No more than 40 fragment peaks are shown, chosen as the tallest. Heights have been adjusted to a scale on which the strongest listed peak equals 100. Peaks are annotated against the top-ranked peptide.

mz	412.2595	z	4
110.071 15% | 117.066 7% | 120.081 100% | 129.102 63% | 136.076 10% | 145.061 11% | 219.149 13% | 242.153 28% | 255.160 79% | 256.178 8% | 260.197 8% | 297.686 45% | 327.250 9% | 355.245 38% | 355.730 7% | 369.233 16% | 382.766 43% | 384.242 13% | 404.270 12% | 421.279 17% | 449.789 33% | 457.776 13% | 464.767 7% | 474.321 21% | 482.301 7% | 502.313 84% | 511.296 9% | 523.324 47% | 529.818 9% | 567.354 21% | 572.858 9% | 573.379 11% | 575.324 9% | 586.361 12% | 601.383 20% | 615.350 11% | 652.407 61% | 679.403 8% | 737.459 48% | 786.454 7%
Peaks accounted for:
* 260.197 = y2 +KL
* 421.279 = y7 2+
* 449.789 = y8 2+ +G
* 523.324 = y9 2+ +F
* 572.858 = y10 2+ +V
* 256.178 = b2 +RV
* 355.245 = b3 +V
* 502.313 = b4 +F
* 601.383 = b5 +V
* 120.081 = b2-NH3 2+
* 327.250 = a3
* 474.321 = a4
Suggested sequence: RVVFVFGPDKKLKL (firm)
Mods: none
Calculated mass: 1645.0079 Da
Error: +0.6 ppm
Share of listed intensity explained: 40%
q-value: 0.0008
Observed mass: 1645.009 Da

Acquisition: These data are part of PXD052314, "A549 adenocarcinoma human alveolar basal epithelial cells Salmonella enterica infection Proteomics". Species in the dataset: Escherichia coli and Homo sapiens. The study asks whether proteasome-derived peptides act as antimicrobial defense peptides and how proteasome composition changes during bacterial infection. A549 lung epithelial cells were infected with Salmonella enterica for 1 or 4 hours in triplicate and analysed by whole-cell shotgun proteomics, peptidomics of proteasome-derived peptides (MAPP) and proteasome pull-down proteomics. Experimental condition: strain: A549; material: cells. Protease digestion: not performed. Recorded with HCD fragmentation (instrument: Orbitrap Exploris 480).